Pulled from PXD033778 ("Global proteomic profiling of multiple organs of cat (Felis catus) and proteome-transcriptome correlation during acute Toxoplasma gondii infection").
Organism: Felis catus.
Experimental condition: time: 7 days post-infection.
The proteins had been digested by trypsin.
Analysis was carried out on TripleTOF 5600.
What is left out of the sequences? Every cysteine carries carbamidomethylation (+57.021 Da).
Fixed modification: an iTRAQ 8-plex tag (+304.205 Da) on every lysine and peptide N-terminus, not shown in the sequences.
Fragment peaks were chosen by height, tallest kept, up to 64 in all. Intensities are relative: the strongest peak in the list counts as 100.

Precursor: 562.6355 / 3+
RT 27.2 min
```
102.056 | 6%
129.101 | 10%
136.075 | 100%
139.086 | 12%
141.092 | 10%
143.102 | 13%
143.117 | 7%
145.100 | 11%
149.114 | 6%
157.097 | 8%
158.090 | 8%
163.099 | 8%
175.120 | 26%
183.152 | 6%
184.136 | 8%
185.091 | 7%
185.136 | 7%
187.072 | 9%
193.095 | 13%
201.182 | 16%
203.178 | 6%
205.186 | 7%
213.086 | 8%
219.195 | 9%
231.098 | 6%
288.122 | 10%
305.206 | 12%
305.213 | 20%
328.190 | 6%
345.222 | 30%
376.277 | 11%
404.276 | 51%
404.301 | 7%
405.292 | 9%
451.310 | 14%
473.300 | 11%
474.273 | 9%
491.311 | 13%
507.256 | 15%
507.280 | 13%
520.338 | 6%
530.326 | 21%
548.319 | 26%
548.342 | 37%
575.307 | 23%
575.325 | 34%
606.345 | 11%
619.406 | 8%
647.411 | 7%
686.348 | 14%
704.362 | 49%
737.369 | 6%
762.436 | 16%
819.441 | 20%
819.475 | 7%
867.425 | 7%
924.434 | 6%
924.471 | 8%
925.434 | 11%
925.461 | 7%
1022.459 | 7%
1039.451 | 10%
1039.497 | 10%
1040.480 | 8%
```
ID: VSGVDGYETEGIR
Assignment confidence: confident
Mods: only the fixed ones
Formula: C65[13C]7H116N19[15N]O26
Calculated monoisotopic mass: 1684.8575 Da
Share of listed intensity explained: 61%
Bond coverage: 11 of 12
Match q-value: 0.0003
Source protein: DNA replication licensing factor MCM6 (MCM6, A0ABI7YA44)
Protein positions: 270-282
Taxon: Felis catus
Measured neutral mass: 1684.885 Da
Peak labels:
- imm. E, 102.06
- int. GV-CO, 129.10
- imm. Y, 136.08
- int. GV, 157.10
- y1-NH3, 158.09
- y1, 175.12
- int. EG, 187.07
- int. ET-H2O, 213.09
- int. ET, 231.10
- int. TEG, 288.12
- whole tag, 305.21
- y3, 345.22
- b1, 404.28
- b2-H2O, 473.30
- y4, 474.27
- b2, 491.31
- a3, 520.34
- b3-H2O, 530.33
- b3, 548.34
- y5, 575.31
- a4, 619.41
- b4, 647.41
- y6-H2O, 686.35
- y6, 704.36
- b5, 762.44
- b6, 819.44
- y7, 867.43
- y8, 924.43
- y9-NH3, 1022.46
- y9, 1039.45